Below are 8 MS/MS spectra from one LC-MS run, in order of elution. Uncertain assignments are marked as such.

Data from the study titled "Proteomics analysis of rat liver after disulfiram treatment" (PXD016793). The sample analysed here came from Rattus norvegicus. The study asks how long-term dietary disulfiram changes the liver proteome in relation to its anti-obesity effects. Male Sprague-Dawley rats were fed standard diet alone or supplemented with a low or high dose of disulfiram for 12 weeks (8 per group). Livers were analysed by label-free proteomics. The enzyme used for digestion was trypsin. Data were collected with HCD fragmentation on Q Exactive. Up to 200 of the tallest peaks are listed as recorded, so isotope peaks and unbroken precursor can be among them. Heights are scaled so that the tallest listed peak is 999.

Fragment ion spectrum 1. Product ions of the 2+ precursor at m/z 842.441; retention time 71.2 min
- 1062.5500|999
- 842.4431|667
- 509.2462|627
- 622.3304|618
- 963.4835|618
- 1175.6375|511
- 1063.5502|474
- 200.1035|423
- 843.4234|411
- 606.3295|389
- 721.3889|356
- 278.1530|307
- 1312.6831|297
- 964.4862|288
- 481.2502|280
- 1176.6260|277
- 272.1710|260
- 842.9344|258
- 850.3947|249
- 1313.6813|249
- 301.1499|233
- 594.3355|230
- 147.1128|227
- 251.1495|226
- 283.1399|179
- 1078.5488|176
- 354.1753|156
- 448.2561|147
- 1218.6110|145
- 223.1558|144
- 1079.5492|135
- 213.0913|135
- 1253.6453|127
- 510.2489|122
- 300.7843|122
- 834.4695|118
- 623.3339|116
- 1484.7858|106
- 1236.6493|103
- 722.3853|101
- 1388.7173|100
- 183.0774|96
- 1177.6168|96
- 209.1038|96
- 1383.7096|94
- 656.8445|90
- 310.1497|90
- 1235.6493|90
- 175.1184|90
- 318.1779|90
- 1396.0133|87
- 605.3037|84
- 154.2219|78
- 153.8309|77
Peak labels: 147.1128 = y1, 183.0774 = b2-NH3, 200.1035 = b2, 209.1038 = internal-AH, 223.1558 = internal-HI-CO, 251.1495 = internal-HI, 278.1530 = y2, 283.1399 = b3-H2O, 301.1499 = b3, 310.1497 = internal-TAH, 354.1753 = b4-H2O, 448.2561 = y3, 481.2502 = a5, 509.2462 = b5, 510.2489 = b5 M+1, 594.3355 = a6, 605.3037 = b6-NH3, 606.3295 = y5, 622.3304 = b6, 623.3339 = b6 M+1, 656.8445 = y11^2, 721.3889 = b7, 834.4695 = b8, 842.4431 = prec^2, 850.3947 = y7, 963.4835 = y8, 964.4862 = y8 M+1, 1062.5500 = y9, 1063.5502 = y9 M+1, 1078.5488 = b10, 1079.5492 = b10 M+1, 1175.6375 = y10, 1218.6110 = b12-H2O, 1312.6831 = y11, 1313.6813 = y11 M+1, 1383.7096 = y12, 1388.7173 = b13-H2O, 1484.7858 = y13
Putative peptide: AQTAHIVLEDGTK[Acetyl]MK
Reliability: 90%
Could also be: none close
PTMs: acetylation on K13
Chemical formula: C72H122N20O24S
Bond coverage: 11 of 14

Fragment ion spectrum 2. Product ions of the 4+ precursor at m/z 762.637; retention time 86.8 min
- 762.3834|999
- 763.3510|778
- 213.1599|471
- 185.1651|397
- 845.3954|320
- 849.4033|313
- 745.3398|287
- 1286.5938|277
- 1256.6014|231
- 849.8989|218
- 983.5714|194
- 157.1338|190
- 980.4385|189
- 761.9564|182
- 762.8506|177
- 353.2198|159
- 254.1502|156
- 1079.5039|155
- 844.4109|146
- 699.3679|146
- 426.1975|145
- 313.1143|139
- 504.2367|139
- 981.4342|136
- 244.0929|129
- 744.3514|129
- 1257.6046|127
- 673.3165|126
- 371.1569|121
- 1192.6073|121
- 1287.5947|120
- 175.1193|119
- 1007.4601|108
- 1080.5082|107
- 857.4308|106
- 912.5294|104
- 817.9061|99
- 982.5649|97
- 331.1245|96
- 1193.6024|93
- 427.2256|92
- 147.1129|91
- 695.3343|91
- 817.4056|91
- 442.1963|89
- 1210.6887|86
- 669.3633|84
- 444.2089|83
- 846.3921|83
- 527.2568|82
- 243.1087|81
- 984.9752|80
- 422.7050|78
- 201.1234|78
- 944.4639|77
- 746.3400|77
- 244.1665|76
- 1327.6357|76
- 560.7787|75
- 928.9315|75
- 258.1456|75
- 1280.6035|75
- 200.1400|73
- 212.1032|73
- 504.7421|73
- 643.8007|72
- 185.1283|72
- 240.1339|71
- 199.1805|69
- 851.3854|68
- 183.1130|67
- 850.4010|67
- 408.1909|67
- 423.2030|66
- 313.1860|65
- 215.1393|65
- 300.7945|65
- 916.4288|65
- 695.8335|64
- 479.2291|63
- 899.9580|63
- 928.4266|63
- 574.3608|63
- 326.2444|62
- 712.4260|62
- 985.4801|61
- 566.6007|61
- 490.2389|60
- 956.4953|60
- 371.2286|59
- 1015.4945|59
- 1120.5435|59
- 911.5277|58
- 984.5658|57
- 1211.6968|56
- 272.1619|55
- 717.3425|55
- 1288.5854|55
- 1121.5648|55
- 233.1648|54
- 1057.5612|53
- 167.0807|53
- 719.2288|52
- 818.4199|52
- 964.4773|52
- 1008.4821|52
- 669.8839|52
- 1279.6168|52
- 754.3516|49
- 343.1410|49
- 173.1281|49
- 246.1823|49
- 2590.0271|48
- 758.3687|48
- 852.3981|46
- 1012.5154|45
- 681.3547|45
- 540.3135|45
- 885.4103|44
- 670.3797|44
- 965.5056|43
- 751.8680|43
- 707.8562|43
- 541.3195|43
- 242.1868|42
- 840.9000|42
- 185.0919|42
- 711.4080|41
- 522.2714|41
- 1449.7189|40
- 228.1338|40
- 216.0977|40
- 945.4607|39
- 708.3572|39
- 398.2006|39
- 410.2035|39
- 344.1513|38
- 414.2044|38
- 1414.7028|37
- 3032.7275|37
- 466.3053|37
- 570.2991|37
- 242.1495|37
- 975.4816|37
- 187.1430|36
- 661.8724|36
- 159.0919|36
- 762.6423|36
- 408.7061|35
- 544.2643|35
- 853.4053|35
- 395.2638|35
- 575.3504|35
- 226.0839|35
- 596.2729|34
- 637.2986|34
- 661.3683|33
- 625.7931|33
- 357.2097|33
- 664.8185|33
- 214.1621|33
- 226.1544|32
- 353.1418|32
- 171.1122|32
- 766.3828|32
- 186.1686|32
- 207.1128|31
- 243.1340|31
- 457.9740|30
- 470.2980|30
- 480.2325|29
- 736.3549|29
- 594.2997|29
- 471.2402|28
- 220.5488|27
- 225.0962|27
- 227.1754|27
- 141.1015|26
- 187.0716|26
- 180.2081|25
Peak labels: 147.1129 = y1, 157.1338 = a2, 185.1283 = b2, 254.1502 = internal-GTL-H2O, 272.1619 = internal-GTL, 343.1410 = internal-PNM, 408.1909 = y3, 414.2044 = b4, 422.7050 = b7^2, 423.2030 = b7^2 M+1, 471.2402 = internal-KPNM, 479.2291 = y4, 480.2325 = y4 M+1, 504.2367 = b8^2, 504.7421 = b8^2 M+1, 560.7787 = b9^2, 570.2991 = internal-H[Carbamidomethyl]VYL, 643.8007 = y12^2, 673.3165 = y6, 695.3343 = b12-H2O^2, 695.8335 = b12-H2O^2 M+1, 707.8562 = y13^2, 708.3572 = y13^2 M+1, 717.3425 = a6, 744.3514 = y7, 745.3398 = b6, 746.3400 = b6 M+1, 751.8680 = b13-H2O^2, 758.3687 = prec-NH3^4, 817.4056 = b14^2, 817.9061 = b14^2 M+1, 844.4109 = b7, 845.3954 = y8, 846.3921 = y8 M+1, 899.9580 = y17^2, 944.4639 = y9, 945.4607 = y9 M+1, 964.4773 = y18^2, 1007.4601 = b8, 1012.5154 = y19-NH3^2, 1120.5435 = b9, 1286.5938 = y12, 1287.5947 = y12 M+1, 1414.7028 = y13
Putative peptide: ALNDHH[Carbamidomethyl]VYLEGTLLKPNMVTAGHAC[Carbamidomethyl]TK
Reliability: 35%
Could also be: ALNDH[Carbamidomethyl]HVYLEGTLLKPNMVTAGHAC[Carbamidomethyl]TK 35%
Localization is not certain.

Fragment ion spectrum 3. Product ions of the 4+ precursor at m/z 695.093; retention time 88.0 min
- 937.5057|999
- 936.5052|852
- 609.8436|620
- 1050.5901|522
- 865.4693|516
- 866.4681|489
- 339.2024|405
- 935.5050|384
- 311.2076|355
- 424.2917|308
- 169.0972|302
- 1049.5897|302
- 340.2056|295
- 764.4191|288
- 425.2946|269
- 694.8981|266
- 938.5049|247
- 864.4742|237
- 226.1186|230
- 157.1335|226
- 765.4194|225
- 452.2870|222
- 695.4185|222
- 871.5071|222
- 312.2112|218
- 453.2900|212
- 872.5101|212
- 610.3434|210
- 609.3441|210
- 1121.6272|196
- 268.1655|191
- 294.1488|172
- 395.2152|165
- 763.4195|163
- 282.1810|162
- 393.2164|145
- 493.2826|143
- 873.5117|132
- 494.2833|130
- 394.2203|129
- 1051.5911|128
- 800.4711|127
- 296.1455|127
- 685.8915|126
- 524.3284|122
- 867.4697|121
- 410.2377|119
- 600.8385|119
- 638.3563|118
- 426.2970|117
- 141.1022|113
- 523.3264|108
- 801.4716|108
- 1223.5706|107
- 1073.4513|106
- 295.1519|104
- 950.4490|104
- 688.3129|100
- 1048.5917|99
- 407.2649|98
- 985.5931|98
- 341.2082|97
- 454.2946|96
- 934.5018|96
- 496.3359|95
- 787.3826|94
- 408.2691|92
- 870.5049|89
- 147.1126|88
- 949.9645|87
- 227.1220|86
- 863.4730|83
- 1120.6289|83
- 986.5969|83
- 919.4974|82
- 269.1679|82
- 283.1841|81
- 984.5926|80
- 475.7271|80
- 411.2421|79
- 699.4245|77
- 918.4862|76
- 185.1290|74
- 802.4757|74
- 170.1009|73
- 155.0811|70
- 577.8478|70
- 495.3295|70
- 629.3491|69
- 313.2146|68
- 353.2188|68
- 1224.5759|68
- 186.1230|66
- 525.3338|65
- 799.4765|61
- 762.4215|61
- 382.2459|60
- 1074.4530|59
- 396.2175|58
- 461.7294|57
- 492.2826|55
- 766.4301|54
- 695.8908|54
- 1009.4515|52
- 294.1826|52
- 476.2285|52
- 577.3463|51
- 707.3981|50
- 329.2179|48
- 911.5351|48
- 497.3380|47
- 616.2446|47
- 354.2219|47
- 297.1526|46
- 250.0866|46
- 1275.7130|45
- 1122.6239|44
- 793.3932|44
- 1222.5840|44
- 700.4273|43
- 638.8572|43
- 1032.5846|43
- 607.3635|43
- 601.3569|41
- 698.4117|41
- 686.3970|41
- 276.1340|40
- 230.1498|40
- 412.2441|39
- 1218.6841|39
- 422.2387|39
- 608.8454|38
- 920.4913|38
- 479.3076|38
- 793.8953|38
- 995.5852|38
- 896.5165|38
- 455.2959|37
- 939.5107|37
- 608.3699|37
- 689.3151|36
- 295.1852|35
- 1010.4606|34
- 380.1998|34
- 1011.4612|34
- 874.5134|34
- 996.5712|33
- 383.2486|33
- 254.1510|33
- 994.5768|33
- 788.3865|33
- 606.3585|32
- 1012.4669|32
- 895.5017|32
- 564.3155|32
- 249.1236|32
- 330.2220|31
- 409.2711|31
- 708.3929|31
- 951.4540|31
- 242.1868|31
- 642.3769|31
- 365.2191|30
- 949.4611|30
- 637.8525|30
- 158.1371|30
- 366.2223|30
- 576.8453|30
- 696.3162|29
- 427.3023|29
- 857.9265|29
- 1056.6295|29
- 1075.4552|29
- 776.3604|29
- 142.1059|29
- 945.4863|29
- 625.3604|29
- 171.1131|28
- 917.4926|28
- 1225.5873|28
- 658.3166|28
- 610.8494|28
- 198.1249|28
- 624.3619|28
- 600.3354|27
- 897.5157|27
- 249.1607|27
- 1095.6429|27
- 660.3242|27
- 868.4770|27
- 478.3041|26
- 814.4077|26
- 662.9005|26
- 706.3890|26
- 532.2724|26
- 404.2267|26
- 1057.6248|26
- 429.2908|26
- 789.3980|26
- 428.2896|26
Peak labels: 157.1335 = a2, 158.1371 = a2 M+1, 185.1290 = b2, 250.0866 = y2, 276.1340 = b5^2, 475.7271 = b8^2, 476.2285 = b8^2 M+1, 532.2724 = b9^2, 616.2446 = y6, 660.3242 = a6, 688.3129 = b6, 689.3151 = b6 M+1, 787.3826 = b7, 788.3865 = b7 M+1, 793.3932 = y15^2, 793.8953 = y15^2 M+1, 857.9265 = y16^2, 950.4490 = b8, 951.4540 = b8 M+1, 1009.4515 = y10-CH4SO, 1010.4606 = y10-CH4SO M+1, 1011.4612 = y10-CH4SO M+2, 1012.4669 = y10-CH4SO M+3, 1073.4513 = y10, 1074.4530 = y10 M+1, 1075.4552 = y10 M+2
Putative peptide: ALNDHHVYLEGTLLKPNM[Oxidation]VTAGHAC[Carbamidomethyl]
Reliability: 45%
Could also be: none close

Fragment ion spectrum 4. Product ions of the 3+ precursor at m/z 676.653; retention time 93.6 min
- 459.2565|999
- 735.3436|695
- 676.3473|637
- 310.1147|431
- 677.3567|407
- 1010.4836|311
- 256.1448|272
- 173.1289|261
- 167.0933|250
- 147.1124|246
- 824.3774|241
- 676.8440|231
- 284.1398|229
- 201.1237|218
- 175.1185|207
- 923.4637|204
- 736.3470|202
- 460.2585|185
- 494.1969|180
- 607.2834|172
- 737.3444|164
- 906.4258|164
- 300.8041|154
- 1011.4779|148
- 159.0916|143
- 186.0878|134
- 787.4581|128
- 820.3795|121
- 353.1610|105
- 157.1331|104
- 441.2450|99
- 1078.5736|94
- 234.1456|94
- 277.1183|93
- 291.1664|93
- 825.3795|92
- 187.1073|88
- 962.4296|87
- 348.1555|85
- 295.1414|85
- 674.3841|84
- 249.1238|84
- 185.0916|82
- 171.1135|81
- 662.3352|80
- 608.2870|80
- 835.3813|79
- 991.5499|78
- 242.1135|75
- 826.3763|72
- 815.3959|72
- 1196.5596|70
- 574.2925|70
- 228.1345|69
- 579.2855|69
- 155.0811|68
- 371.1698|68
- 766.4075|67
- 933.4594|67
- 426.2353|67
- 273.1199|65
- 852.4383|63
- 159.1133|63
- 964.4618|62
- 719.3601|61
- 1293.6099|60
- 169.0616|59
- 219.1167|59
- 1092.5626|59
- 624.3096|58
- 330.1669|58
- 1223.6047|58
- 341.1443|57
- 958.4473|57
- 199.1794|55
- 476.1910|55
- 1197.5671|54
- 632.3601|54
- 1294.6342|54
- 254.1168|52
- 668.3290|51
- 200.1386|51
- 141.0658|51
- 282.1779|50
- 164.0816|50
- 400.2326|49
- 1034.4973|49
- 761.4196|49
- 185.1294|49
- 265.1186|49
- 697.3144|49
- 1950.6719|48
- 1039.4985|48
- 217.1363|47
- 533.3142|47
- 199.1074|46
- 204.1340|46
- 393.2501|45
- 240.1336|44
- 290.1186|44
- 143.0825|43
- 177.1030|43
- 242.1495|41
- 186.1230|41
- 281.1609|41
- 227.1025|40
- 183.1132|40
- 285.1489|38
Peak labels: 147.1124 = y1, 155.0811 = internal-PG, 159.0916 = imm(W), 159.1133 = internal-SV-CO, 167.0933 = a1, 185.0916 = internal-PS, 187.1073 = internal-SV, 200.1386 = y2-H2O, 201.1237 = y2-NH3, 242.1135 = internal-PGS, 242.1495 = internal-LQ, 256.1448 = internal-PW-CO, 284.1398 = internal-PW, 295.1414 = b5-H2O^2, 310.1147 = b2, 353.1610 = internal-PWS-H2O, 371.1698 = internal-PWS, 426.2353 = internal-PSLQ, 441.2450 = y5-H2O, 459.2565 = y5, 460.2585 = y5 M+1, 476.1910 = b4-H2O, 494.1969 = b4, 579.2855 = a5, 607.2834 = b5, 608.2870 = b5 M+1, 735.3436 = b6, 736.3470 = b6 M+1, 737.3444 = b6 M+2, 824.3774 = y8, 825.3795 = y8 M+1, 826.3763 = y8 M+2, 906.4258 = y9-NH3, 1010.4836 = y10, 1196.5596 = y11, 1197.5671 = y11 M+1, 1293.6099 = y12
Putative peptide: [Carbamidomethyl]-HDPSLQPWSVSYDPGSAK
Reliability: 50%
Could also be: H[Carbamidomethyl]DPSLQPWSVSYDPGSAK 25%
Localization is not certain.

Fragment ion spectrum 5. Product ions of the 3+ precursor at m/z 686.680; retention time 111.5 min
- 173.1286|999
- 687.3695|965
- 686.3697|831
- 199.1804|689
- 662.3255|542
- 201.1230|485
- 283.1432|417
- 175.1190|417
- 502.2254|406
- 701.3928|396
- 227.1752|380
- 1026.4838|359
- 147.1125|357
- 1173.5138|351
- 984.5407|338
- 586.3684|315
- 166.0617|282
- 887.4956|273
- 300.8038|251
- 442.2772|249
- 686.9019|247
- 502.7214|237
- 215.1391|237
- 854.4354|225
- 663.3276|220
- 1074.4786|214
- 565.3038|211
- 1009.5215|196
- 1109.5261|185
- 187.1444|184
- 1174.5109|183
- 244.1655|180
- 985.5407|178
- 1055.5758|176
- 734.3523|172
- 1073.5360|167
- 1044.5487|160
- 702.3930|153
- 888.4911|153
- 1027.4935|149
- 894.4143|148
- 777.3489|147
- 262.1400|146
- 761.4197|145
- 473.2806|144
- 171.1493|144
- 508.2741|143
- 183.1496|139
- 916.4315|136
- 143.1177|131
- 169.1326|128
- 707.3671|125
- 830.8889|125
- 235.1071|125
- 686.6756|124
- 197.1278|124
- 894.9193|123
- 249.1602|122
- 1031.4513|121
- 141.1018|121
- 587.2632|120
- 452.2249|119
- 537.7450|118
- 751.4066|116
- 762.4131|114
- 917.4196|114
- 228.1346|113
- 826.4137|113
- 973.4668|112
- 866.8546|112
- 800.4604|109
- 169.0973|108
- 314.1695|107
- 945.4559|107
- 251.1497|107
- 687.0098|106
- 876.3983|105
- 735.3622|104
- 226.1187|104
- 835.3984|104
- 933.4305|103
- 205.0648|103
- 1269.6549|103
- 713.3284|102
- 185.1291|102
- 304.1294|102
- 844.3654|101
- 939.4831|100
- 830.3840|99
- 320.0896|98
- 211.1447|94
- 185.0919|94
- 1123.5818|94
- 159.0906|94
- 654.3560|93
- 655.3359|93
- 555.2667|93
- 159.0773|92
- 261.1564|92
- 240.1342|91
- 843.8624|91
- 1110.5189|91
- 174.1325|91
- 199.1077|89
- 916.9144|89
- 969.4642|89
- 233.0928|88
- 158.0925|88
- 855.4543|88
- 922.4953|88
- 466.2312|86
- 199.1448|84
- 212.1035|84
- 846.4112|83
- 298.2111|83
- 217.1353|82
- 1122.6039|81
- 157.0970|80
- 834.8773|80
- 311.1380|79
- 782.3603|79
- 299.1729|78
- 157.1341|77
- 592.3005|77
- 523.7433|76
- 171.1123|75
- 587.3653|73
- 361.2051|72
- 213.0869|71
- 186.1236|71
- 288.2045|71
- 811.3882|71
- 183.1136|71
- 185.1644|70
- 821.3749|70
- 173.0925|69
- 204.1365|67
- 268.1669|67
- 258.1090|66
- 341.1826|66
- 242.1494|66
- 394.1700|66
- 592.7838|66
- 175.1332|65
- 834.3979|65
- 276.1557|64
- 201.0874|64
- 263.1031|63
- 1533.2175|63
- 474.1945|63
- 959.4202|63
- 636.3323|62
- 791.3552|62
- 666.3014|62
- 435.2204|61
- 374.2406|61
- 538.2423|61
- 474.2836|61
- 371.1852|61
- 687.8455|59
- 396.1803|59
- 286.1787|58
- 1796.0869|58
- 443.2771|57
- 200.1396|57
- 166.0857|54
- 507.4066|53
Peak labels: 158.0925 = y1-NH3, 175.1190 = y1, 199.1804 = a2, 227.1752 = b2, 288.2045 = y2, 298.2111 = b3, 299.1729 = internal-IAN, 473.2806 = y4, 474.2836 = y4 M+1, 586.3684 = y5, 686.6756 = prec^3, 687.0098 = prec^3 M+1, 701.3928 = y6, 702.3930 = y6 M+1, 800.4604 = y7, 821.3749 = y15-H2O^2, 830.3840 = y15^2, 830.8889 = y15^2 M+1, 887.4956 = y8, 888.4911 = y8 M+1, 916.4315 = y17^2, 984.5407 = y9, 985.5407 = y9 M+1, 1055.5758 = y10, 1074.4786 = b10
Putative peptide: ILATPPQEDAPSVDIANIR with a potassium ion in place of a proton (+37.956 Da); the site is not settled
Reliability: 90%
Could also be: none close

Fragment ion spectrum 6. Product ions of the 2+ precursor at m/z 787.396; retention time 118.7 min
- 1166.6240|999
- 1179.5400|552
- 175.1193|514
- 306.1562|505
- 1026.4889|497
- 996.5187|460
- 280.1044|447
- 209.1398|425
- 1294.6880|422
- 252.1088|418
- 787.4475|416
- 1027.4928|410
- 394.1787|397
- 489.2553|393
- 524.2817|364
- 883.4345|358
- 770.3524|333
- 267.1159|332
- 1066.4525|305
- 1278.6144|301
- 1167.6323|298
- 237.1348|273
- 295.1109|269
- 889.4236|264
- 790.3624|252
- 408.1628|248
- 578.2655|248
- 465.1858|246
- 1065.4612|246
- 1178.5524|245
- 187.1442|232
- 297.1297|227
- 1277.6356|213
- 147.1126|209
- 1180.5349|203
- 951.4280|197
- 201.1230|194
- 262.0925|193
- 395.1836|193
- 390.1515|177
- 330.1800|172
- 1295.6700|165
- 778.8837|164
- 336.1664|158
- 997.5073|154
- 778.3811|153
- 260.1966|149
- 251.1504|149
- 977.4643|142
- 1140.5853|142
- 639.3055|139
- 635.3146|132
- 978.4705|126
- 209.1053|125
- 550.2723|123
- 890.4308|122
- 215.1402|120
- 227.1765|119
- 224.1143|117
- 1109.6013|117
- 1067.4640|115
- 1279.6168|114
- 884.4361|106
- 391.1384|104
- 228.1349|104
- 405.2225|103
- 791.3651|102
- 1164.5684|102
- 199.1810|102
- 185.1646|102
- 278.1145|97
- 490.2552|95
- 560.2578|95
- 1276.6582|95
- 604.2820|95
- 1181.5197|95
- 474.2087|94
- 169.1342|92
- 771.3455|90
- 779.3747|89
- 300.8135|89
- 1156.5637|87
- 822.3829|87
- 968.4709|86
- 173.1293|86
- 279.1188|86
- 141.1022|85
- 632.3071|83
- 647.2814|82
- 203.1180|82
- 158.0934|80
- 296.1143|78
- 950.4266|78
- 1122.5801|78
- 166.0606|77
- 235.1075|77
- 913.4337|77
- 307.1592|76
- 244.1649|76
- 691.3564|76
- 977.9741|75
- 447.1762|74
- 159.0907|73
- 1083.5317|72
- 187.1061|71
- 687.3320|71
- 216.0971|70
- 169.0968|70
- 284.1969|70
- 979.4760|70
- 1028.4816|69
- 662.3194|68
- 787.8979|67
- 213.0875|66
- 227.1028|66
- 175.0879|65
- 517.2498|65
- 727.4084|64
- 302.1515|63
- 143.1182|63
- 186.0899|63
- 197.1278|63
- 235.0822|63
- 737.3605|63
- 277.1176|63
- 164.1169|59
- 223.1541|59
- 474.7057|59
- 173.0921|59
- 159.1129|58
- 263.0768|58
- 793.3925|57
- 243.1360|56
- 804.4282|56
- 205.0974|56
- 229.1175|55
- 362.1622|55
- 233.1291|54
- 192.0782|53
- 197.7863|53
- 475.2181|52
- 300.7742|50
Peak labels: 158.0934 = y1-NH3, 175.1193 = y1, 252.1088 = a2, 262.0925 = b2-H2O, 263.0768 = b2-NH3, 280.1044 = b2, 284.1969 = internal-GLL, 390.1515 = b3-H2O, 391.1384 = b3-NH3, 405.2225 = y3-H2O, 408.1628 = b3, 447.1762 = b4-H2O, 465.1858 = b4, 517.2498 = b9-NH3^2, 524.2817 = y4, 550.2723 = a5, 560.2578 = b5-H2O, 578.2655 = b5, 639.3055 = y5, 691.3564 = b6, 770.3524 = y6, 778.3811 = prec-H2O^2, 778.8837 = prec-NH3^2, 804.4282 = b7, 883.4345 = y7, 884.4361 = y7 M+1, 996.5187 = y8, 1109.6013 = y9, 1166.6240 = y10, 1167.6323 = y10 M+1, 1276.6582 = y11-H2O, 1294.6880 = y11
Putative peptide: [Formyl]-NHQGLLLMDTTFR
Reliability: 85%
Could also be: none close
PTMs: formylation on the N-terminus
Chemical formula: C68H108N20O21S
Bond coverage: 9 of 12

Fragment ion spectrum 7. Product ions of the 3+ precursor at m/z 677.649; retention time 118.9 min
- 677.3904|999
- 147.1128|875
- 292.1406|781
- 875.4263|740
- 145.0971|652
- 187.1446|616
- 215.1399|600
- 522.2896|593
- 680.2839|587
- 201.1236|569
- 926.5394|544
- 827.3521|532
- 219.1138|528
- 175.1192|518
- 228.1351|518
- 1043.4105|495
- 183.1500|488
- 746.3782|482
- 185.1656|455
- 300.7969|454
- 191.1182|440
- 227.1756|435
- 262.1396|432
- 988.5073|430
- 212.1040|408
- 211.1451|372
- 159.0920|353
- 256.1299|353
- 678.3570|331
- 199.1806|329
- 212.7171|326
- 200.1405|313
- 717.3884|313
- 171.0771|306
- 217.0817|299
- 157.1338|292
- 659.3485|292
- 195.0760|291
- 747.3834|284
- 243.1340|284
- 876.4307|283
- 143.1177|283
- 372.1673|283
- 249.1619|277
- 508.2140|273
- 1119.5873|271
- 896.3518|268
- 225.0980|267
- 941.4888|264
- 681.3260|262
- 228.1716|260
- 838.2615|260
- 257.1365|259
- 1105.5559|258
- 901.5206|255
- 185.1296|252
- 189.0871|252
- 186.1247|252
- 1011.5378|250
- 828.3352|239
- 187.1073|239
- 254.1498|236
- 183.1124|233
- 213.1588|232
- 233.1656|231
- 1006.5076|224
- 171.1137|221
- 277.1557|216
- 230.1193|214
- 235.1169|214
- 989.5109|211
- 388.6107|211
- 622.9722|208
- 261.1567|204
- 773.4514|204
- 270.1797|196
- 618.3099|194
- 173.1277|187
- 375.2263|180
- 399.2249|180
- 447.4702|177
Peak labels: 147.1128 = y1, 189.0871 = a2, 217.0817 = b2, 262.1396 = y2, 372.1673 = internal-SHF, 375.2263 = y3, 508.2140 = b4, 522.2896 = y4, 659.3485 = y5, 680.2839 = internal-PH[Carbamidomethyl]LC[Carbamidomethyl]D, 746.3782 = y6, 747.3834 = y6 M+1, 827.3521 = internal-PH[Carbamidomethyl]LC[Carbamidomethyl]DF, 875.4263 = y7, 876.4307 = y7 M+1, 896.3518 = b7, 988.5073 = y8, 989.5109 = y8 M+1, 1043.4105 = b8
Putative peptide: TDPH[Carbamidomethyl]LC[Carbamidomethyl]DFLESHFLDK
Reliability: 70%
Could also be: none close

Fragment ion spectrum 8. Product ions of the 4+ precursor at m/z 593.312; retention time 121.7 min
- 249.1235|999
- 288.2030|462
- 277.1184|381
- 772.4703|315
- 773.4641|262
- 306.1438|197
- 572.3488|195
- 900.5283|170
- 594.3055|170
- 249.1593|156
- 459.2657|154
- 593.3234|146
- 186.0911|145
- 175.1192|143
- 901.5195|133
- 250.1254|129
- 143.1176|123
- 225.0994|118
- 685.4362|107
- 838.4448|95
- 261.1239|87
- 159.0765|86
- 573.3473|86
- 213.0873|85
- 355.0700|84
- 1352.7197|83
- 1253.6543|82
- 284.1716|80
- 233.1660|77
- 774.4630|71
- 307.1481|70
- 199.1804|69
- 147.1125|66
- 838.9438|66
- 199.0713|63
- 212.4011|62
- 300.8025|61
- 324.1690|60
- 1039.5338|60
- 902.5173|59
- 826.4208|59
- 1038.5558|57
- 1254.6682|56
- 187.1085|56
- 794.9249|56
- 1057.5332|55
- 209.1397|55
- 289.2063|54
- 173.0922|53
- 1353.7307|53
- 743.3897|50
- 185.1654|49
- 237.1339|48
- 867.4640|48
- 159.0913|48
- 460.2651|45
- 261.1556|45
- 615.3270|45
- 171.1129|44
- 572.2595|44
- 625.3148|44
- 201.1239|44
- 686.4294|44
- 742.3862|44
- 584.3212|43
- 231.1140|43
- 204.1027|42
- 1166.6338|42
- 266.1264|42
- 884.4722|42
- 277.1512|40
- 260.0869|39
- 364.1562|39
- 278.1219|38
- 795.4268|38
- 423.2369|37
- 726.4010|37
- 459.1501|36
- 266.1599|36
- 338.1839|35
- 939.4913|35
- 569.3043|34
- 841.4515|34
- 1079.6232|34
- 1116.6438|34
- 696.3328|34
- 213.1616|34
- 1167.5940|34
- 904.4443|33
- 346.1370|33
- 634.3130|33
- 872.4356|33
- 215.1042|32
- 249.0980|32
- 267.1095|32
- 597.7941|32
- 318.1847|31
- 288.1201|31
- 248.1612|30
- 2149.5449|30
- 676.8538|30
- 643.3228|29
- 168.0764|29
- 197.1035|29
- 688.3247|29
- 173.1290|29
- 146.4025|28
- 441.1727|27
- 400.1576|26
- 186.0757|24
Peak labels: 143.1176 = internal-LG-CO, 159.0765 = internal-SA, 171.1129 = internal-LG, 173.1290 = internal-LS-CO, 175.1192 = y1, 187.1085 = internal-VS, 197.1035 = internal-SH-CO, 201.1239 = internal-LS, 209.1397 = internal-HV-CO, 225.0994 = internal-SH, 237.1339 = internal-HV, 249.1235 = a2, 250.1254 = a2 M+1, 266.1264 = internal-QH, 267.1095 = internal-HQ[Deamidated], 277.1184 = b2, 278.1219 = b2 M+1, 288.1201 = internal-ESA, 288.2030 = y2, 289.2063 = y2 M+1, 306.1438 = internal-SAF, 307.1481 = internal-SAF M+1, 324.1690 = internal-SHV, 338.1839 = internal-LSH, 346.1370 = b3-H2O, 364.1562 = b3, 423.2369 = internal-SHVV, 459.2657 = y4, 460.2651 = y4 M+1, 572.3488 = y5, 573.3473 = y5 M+1, 676.8538 = y12^2, 685.4362 = y6, 726.4010 = y13^2, 772.4703 = y7, 794.9249 = y14^2, 795.4268 = y14^2 M+1, 838.4448 = y15^2, 838.9438 = y15^2 M+1, 884.4722 = y8-NH3, 901.5195 = y8, 902.5173 = y8 M+1, 1038.5558 = y9, 1166.6338 = y10, 1253.6543 = y11, 1254.6682 = y11 M+1, 1352.7197 = y12, 1353.7307 = y12 M+1
Putative peptide: FESAFLSHVVSQHQ[Deamidated]SLLGNIR
Reliability: 70%
Could also be: FESAFLSHVVSQ[Deamidated]HQSLLGNIR 25%
Localization is not certain.